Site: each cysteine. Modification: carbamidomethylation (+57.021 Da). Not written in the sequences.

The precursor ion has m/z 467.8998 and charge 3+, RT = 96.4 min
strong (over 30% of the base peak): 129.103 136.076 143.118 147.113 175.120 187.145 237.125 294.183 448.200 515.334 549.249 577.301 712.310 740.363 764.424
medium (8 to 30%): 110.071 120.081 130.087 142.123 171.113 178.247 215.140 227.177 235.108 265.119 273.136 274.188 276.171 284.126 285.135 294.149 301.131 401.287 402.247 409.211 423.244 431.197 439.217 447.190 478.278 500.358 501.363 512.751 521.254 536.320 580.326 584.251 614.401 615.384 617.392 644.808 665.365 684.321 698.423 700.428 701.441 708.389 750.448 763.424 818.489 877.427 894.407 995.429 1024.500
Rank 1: ITYFHYPADFK
ID confidence: firm, 99%
Next best: none close
Mods: none
Chemical formula: C70H92N14O17
Precursor mass error: +0.8 ppm
Explained intensity: 48%
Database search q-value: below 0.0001
Order not shown by the fragments: P7-A8
Explained peaks:
| m/z | ion |
|---|---|
| 110.071 | imm(H) |
| 120.081 | imm(F) |
| 129.103 | y1-H2O+ |
| 130.087 | y1-NH3+ |
| 136.076 | imm(Y) |
| 147.113 | y1+ |
| 187.145 | a2+ |
| 215.140 | b2+ |
| 276.171 | y2-H2O+ |
| 284.126 | internal-PAD |
| 294.183 | y2+ |
| 409.211 | y3+ |
| 431.197 | internal-PADF |
| 439.217 | y7++ |
| 447.190 | internal-YPAD |
| 448.200 | internal-YFH |
| 512.751 | y8++ |
| 549.249 | internal-TYFH |
| 577.301 | y5+ |
| 644.808 | y10++ |
| 740.363 | y6+ |
| 877.427 | y7+ |
| 1024.500 | y8+ |

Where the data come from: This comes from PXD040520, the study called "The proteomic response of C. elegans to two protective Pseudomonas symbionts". The biological source of the sample is Caenorhabditis elegans. The study asks how two protective Pseudomonas isolates from the natural C. elegans microbiota change the host proteome. Wild-type worms were raised on peptone-free medium plates with lawns of P. lurida MYb11, P. fluorescens MYb115 or the control E. coli OP50, and were harvested as young adults, with four biological replicates per diet. The proteins had been digested by trypsin. Spectra from Orbitrap Fusion Lumos, fragmentation method HCD.